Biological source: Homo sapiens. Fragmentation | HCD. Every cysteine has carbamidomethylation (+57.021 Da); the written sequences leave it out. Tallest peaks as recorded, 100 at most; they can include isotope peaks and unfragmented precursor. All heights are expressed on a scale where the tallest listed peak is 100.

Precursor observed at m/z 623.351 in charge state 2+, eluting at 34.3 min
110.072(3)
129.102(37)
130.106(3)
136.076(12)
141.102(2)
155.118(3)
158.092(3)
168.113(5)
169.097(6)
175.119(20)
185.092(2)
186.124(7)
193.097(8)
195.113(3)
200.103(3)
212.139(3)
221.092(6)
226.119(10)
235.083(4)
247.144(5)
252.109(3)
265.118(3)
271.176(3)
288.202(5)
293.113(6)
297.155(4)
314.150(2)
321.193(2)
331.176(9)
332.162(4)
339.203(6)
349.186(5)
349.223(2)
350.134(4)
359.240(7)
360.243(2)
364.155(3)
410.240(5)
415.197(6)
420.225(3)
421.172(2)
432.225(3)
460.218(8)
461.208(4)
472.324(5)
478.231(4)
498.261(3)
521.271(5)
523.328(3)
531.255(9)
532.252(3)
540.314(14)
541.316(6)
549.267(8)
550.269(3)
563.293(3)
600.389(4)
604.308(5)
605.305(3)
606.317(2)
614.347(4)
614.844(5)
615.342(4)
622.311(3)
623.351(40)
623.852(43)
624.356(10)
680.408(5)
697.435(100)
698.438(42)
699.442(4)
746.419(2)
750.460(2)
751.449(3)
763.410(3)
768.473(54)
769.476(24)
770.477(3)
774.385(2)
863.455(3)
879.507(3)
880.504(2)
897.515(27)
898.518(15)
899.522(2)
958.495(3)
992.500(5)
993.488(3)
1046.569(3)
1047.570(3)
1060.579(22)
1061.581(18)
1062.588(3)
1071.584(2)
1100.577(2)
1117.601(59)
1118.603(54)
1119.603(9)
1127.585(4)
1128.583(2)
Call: KGYEAPQIALR (confidence 0.99)
Modified residues: none | Elemental formula: C56H92N16O16 | Calculated mass: 1244.6877 Da | Intensity explained: 83% | Source protein: Calcium-binding protein 39-like (CAB39L, Q9H9S4) | Residues: 131-141 | Organism: Homo sapiens | Observed mass: 1244.687 Da | Order not fixed by the main ion series: none
Assignments:
| m/z | ion |
|---|---|
| 136.076 | Imm-Y |
| 158.092 | y1-17 |
| 168.113 | b2-18 |
| 169.097 | b2-17 |
| 175.119 | y1 |
| 186.124 | b2 |
| 193.097 | internal GY-28 |
| 221.092 | internal GY |
| 226.119 | internal PQ |
| 265.118 | internal YE-28 |
| 271.176 | y2-17 |
| 288.202 | y2 |
| 293.113 | internal YE |
| 297.155 | internal APQ |
| 321.193 | a3 |
| 331.176 | b3-18 |
| 332.162 | b3-17 |
| 339.203 | internal PQI |
| 349.186 | b3 |
| 349.223 | y6^2 |
| 350.134 | internal GYE |
| 359.240 | y3 |
| 360.243 | y3+i |
| 410.240 | internal APQI |
| 421.172 | internal GYEA |
| 460.218 | b4-18 |
| 461.208 | b4-17 |
| 472.324 | y4 |
| 478.231 | b4 |
| 521.271 | a5 |
| 531.255 | b5-18 |
| 549.267 | b5 |
| 550.269 | b5+i |
| 600.389 | y5 |
| 614.347 | precursor-18^2 |
| 614.844 | precursor-17^2 |
| 615.342 | precursor-17^2+i |
| 623.351 | precursor^2 |
| 623.852 | precursor^2+i |
| 624.356 | precursor^2+2i |
| 680.408 | y6-17 |
| 697.435 | y6 |
| 698.438 | y6+i |
| 699.442 | y6+2i |
| 751.449 | y7-17 |
| 768.473 | y7 |
| 769.476 | y7+i |
| 770.477 | y7+2i |
| 774.385 | b7 |
| 879.507 | y8-18 |
| 880.504 | y8-18+i |
| 897.515 | y8 |
| 898.518 | y8+i |
| 899.522 | y8+2i |
| 958.495 | b9 |
| 1060.579 | y9 |
| 1061.581 | y9+i |
| 1062.588 | y9+2i |
| 1071.584 | b10 |
| 1100.577 | y10-17 |
| 1117.601 | y10 |
| 1118.603 | y10+i |
| 1119.603 | y10+2i |